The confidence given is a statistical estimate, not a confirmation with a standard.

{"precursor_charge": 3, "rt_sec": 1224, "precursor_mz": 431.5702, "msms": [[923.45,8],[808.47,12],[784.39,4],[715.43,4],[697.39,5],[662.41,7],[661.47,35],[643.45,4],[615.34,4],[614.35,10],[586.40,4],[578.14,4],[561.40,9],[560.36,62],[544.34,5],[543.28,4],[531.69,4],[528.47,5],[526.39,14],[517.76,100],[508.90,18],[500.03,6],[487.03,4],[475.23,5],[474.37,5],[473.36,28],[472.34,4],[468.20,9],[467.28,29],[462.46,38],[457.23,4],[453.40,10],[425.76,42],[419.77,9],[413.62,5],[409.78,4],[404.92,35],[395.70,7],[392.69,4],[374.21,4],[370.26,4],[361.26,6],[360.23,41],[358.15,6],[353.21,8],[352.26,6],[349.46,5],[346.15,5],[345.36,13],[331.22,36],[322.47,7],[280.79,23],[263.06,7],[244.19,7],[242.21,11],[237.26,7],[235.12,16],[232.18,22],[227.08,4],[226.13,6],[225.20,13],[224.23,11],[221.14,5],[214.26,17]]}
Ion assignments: 214.26 -> a2 or y2-H2O | 224.23 -> b2-H2O | 225.20 -> b2-NH3 | 232.18 -> y2 | 242.21 -> b2 | 280.79 -> y5 2+ | 331.22 -> y6 2+ | 352.26 -> b3-H2O | 353.21 -> b3-NH3 | 360.23 -> y3 | 361.26 -> y3 iso1 | 370.26 -> b3 | 404.92 -> y7 2+ | 425.76 -> precursor-H2O 3+ | 453.40 -> y8-H2O 2+ | 462.46 -> y8 2+ | 467.28 -> b4-H2O or b8 2+ | 473.36 -> y4 | 474.37 -> y4 iso1 | 526.39 -> y9 2+ | 560.36 -> y5 | 561.40 -> y5 iso1 | 614.35 -> b5-H2O | 643.45 -> y6-H2O | 661.47 -> y6 | 662.41 -> y6 iso1 | 715.43 -> b6-H2O | 808.47 -> y7 | 923.45 -> y8
Best match: QLQDFTSLKGR, 99%
Calculated monoisotopic mass: 1291.6884 Da | Mass error: +0.2 ppm | Intensity explained: 64% | Protein match: Myosin-4 (unc-54, P02566) | Protein positions: 1278-1288

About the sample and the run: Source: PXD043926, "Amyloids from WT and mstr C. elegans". Derived from Caenorhabditis elegans. Conditions of this sample: strain: N2; genotype: wild type; material: whole worms; time: young adult; extract: amyloid enrichment (water-recovered, NaCl-precipitated insoluble fraction). The digestion used trypsin. The measurements used Orbitrap Fusion Lumos as the mass spectrometer and HCD for fragmentation. Fragments were measured at unit resolution, so match them within 0.5 m/z.